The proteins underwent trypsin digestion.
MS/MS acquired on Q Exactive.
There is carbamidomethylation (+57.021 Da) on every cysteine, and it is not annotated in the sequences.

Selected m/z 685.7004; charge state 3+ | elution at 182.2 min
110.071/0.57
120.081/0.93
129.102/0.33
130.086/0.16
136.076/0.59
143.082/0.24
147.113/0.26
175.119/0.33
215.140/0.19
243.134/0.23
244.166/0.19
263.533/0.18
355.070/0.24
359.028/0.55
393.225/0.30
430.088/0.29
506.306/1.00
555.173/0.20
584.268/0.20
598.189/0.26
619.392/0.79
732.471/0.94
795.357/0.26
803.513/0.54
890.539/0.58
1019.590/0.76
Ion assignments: 120.081 -> imm. F; 143.082 -> b2; 175.119 -> y1; 393.225 -> y3; 506.306 -> y4; 584.268 -> b7; 619.392 -> y5; 732.471 -> y6; 795.357 -> b9; 803.513 -> y7; 890.539 -> y8; 1019.590 -> y9
Ranking:
#1 AASGPEAPNLQESALLIFAR, very strong
Modifications: none
Molecular formula: C91H147N25O29
Monoisotopic mass: 2054.0797 Da
Error: -0.1 ppm
Share of listed intensity explained: 62%
Backbone bonds with an ion: 11 of 19
Neutral mass: 2054.079 Da